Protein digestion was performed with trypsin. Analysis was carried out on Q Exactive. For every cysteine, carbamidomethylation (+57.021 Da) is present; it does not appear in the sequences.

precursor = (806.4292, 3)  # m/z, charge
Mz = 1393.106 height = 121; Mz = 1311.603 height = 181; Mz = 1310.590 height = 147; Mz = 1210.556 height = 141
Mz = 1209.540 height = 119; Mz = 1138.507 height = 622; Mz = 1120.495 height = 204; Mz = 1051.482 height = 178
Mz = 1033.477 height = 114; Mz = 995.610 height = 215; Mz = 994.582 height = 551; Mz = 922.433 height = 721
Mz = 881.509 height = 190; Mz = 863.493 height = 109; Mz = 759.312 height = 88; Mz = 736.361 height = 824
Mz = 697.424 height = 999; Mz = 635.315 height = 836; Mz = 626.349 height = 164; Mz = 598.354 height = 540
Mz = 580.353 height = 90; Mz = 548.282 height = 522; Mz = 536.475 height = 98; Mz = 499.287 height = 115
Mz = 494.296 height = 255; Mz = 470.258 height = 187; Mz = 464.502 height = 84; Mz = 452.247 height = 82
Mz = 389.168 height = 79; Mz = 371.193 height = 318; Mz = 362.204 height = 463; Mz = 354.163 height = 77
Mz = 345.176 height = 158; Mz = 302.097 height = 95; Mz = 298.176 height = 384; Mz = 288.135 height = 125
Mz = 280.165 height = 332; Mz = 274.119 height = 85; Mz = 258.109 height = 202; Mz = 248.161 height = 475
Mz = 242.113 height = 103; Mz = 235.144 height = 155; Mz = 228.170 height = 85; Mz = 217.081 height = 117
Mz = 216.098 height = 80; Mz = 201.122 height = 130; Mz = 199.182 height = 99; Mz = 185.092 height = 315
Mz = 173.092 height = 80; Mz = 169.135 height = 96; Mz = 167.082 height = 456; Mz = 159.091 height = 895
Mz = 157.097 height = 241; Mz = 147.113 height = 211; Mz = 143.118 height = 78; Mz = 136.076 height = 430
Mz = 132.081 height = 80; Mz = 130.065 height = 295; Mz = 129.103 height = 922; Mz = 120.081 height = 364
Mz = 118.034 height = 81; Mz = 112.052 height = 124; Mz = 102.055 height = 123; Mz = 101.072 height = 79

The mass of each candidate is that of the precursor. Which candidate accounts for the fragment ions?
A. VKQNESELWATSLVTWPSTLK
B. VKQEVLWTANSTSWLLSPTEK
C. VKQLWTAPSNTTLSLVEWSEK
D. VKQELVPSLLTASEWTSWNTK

VKQELVPSLLTASEWTSWNTK, labeled D.

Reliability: confident
Assigned peaks:
  697.424 b6
  129.103 y1-H2O
  159.091 immonium W
  635.315 y5
  736.361 y6
  922.433 y7
  1138.507 y9
  994.582 b9
  598.354 b5
  548.282 y4
  248.161 y2
  362.204 y3
  167.082 internal-PS-H2O
  298.176 internal-PSL
  280.165 internal-PSL-H2O
  371.193 internal-QEL
  185.092 internal-PS
  157.097 internal-PS-CO
  147.113 y1
  1120.495 y9-H2O
  258.109 internal-QE
  881.509 b8
  470.258 internal-QELV
  1311.603 y11 M+1
  1051.482 y8
  345.176 y3-NH3
  1310.590 y11
  201.122 internal-SL
  288.135 internal-WT
  102.055 immonium E
  1209.540 y10
  217.081 internal-SE
  499.287 internal-KQEL
  1033.477 y8-H2O
  863.493 b8-H2O
  580.353 b5-H2O
  228.170 b2
  274.119 internal-SW
  173.092 y3-NH3++
  216.098 internal-NT
  389.168 internal-TASE
  101.072 immonium Q